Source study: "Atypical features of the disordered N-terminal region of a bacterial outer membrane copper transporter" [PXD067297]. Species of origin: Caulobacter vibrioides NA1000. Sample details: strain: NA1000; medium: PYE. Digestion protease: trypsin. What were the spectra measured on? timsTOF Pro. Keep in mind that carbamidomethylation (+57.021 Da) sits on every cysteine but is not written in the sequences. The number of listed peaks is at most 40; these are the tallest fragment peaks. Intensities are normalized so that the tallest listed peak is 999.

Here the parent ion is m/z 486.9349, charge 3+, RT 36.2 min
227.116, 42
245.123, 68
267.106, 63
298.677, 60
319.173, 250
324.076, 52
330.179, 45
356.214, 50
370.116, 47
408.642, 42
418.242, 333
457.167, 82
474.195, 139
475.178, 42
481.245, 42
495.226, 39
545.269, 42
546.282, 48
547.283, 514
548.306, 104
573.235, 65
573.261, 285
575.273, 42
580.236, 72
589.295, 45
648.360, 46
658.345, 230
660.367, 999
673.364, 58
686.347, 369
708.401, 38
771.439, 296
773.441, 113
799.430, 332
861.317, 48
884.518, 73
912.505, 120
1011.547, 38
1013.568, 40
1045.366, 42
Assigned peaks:
y2-NH3: 245.123
y3: 319.173
y4: 418.242
b4-NH3: 457.167
b4: 474.195
a5: 545.269
y5: 547.283
b5: 573.261
y6: 660.367
b6: 686.347
a7: 771.439
y7: 773.441
b7: 799.430
a8: 884.518
b8: 912.505
Proposed sequence: SDRDVLLLEVGSR - 0.99
Chemical formula: C61H107N19O22 | Theoretical neutral mass: 1457.7838 Da | Precursor error: -0.6 ppm | Explained intensity: 74% | Bond coverage: 7 of 12 | Protein match: Cupin type-2 domain-containing protein (CCNA_00276, A0A0H3C6E8) | Residues: 108-120 | Taxon: Caulobacter vibrioides | Neutral mass: 1457.783 Da | Order taken from the database: S1-D4, G11-R13